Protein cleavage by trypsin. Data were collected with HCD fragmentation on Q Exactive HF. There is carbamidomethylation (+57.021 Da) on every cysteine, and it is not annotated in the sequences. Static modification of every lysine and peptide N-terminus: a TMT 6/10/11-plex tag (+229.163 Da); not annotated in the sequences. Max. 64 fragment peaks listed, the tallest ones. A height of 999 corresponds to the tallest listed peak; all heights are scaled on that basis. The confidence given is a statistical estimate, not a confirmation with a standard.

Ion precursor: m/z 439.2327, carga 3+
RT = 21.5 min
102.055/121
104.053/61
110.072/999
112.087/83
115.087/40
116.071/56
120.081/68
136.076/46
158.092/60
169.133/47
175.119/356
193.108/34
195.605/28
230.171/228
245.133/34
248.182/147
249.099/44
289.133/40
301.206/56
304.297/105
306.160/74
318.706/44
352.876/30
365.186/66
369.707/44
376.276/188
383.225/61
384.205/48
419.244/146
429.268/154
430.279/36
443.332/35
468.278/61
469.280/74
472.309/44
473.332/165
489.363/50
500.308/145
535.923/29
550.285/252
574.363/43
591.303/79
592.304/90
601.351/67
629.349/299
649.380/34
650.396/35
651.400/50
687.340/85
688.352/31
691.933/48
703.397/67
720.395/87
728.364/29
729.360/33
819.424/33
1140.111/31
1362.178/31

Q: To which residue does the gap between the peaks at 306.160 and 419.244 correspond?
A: A difference of 113.084 is observed; it matches leucine or isoleucine (L/I), residue mass 113.084.

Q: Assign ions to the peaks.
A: y(1) = 175.12, y(2) = 306.16, y(3) = 419.24, y(4) = 550.29, y(5) = 687.34, b(1) = 301.21, b(2) = 429.27, b(3) = 500.31, b(4) = 629.35, y(1)-NH3 = 158.09, y(2)-NH3 = 289.13, a(3) = 472.31, a(4) = 601.35, ML internal = 245.13, E immonium = 102.06, M immonium = 104.05, H immonium = 110.07, R-NH3 immonium = 112.09, tag ion = 230.17

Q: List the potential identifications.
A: AQAEHMLMR (confidence 0.99)

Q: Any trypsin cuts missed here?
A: No.

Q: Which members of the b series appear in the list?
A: b1, b2, b3 and b4.

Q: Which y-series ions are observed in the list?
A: y1, y2, y3, y4 and y5.

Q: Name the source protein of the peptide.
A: 1-phosphatidylinositol 4,5-bisphosphate phosphodiesterase gamma-1 (Plcg1, P10686), residues 676 to 684.